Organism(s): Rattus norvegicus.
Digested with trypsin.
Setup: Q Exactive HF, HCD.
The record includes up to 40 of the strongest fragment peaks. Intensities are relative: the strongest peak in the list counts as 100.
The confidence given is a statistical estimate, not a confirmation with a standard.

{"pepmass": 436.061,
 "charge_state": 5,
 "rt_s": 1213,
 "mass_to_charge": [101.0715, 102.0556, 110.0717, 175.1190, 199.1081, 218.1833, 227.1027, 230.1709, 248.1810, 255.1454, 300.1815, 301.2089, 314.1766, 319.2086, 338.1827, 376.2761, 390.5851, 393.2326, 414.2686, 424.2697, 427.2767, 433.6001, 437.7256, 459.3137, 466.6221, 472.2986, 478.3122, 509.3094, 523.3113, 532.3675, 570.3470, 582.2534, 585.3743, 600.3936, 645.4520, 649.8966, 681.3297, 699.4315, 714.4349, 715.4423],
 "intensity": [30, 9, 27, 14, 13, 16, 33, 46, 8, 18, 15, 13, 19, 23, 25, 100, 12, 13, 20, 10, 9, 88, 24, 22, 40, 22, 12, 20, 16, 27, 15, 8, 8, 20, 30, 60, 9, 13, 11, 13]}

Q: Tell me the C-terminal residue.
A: Lysine, written K.

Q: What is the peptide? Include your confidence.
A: [+229.1629]-RK[+229.1629]PDTIEVQQM[+15.9949]K[+229.1629] [99%]

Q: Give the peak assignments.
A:
ion	m/z
imm(Q)	101.0715
imm(E)	102.0556
cleaved tag	230.1709
b4³⁺	319.2086
y1	376.2761
b6³⁺	390.5851
b7³⁺	433.6001
y2-CH4SO	459.3137
b8³⁺	466.6221
b4²⁺	478.3122
b9³⁺	509.3094
y2	523.3113
internal K[+229.1629]PD	570.3470
b6²⁺	585.3743
b7²⁺	649.8966
b8²⁺	699.4315